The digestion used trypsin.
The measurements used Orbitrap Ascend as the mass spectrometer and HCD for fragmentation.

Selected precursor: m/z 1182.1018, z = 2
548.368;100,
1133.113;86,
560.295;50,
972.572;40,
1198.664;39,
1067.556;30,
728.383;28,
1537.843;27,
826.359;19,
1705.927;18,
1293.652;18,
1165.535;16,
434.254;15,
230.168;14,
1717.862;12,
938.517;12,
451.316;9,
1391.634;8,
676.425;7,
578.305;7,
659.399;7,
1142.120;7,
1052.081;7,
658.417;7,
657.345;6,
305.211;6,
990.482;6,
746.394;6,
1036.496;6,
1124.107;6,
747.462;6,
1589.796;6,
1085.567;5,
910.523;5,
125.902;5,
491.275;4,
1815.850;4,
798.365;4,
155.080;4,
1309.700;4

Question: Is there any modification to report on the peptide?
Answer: Yes, modified as follows: a TMTpro tag on the N-terminus, phosphorylation on S3 and a TMTpro tag on K17.

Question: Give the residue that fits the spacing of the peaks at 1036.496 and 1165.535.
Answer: Peak-to-peak difference 129.039; matches glutamate (E), residue mass 129.043.

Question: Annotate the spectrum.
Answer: 451.316 (y1 +K[+304.2071]); 548.368 (y2 +P); 676.425 (y3 +Q); 747.462 (y4 +A); 972.572 (y7 +PGA); 1198.664 (y9 +PE); 1537.843 (y12 +PLE); 1705.927 (y14 +PA); 434.254 (b1 +[+304.2071]-E); 491.275 (b2 +G); 826.359 (b5 +S[+79.9663]PA); 1036.496 (b7 +PL); 1165.535 (b8 +E); 1391.634 (b10 +PE); 1815.850 (b15); 658.417 (y3-H2O); 659.399 (y3-NH3); 1309.700 (y10-H2O); 560.295 (b3-H3PO4); 657.345 (b4-H3PO4); 728.383 (b5-H3PO4); 938.517 (b7-H3PO4); 1067.556 (b8-H3PO4); 1293.652 (b10-H3PO4); 1589.796 (b14-H3PO4); 1717.862 (b15-H3PO4); 798.365 (a5); 1133.113 (p-H3PO4²⁺); 155.080 (int(PG)); 305.211 (whole tag)

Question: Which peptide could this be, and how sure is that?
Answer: [+304.2071]-EGS[+79.9663]PAPLEPEPGAAQPK[+304.2071] (confidence 99%)

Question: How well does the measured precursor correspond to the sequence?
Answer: Compared with the calculated m/z (1182.1106), the error amounts to -7.5 ppm.